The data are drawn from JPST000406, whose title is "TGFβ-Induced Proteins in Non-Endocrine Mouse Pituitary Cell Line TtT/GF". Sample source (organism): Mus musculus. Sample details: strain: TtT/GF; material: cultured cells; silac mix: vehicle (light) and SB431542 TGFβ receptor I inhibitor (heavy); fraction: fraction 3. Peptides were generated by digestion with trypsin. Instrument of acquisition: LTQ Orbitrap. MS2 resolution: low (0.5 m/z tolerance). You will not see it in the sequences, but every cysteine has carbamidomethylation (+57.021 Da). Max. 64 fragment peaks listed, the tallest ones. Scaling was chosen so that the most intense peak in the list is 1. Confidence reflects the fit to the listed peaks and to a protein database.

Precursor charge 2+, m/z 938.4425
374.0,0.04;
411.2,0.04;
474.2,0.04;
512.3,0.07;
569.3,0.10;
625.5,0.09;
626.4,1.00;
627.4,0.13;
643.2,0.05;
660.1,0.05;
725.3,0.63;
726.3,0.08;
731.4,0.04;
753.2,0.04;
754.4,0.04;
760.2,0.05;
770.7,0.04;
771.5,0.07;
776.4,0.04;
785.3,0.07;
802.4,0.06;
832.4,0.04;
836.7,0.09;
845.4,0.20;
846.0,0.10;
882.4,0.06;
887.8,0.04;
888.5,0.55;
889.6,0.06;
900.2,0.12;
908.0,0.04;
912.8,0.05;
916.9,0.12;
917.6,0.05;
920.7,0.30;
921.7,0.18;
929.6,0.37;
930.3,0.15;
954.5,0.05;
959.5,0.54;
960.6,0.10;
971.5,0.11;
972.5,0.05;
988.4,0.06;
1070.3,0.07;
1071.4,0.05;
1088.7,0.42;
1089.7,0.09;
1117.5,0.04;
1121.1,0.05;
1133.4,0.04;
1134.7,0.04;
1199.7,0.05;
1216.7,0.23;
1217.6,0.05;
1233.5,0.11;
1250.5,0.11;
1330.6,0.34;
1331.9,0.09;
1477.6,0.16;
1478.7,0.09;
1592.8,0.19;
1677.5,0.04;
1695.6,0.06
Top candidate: WPDFNQEAYVGGTMVR(+6.02) 99%
PTMs: a heavy SILAC label on R16 | Calculated mass: 1874.8717 Da | Intensity explained: 78% | Backbone bonds with an ion: 14 of 15 | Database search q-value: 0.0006 | Protein: Polypeptide N-acetylgalactosaminyltransferase 2 (Galnt2, Q6PB93) | Residues whose order the peaks leave open: M14-V15
Matched peaks:
y3: 411.2
y4: 512.3
y5: 569.3
y6: 626.4
y6 isotope: 627.4
b5-NH3: 643.2
b5: 660.1
y7: 725.3
y7 isotope: 726.3
b6-NH3: 771.5
y15-H2O++: 836.7
y15++: 845.4
y8: 888.5
y8 isotope: 889.6
b7-NH3: 900.2
b7: 917.6
precursor-H2O++: 929.6
precursor-NH3++: 930.3
y9: 959.5
y9 isotope: 960.6
b8-NH3: 971.5
b8-NH3 isotope: 972.5
b8: 988.4
y10: 1088.7
y10 isotope: 1089.7
b9-H2O: 1133.4
y11-NH3: 1199.7
y11: 1216.7
y11 isotope: 1217.6
b10-NH3: 1233.5
b10: 1250.5
y12: 1330.6
y13: 1477.6
y13 isotope: 1478.7
y14: 1592.8
b15: 1695.6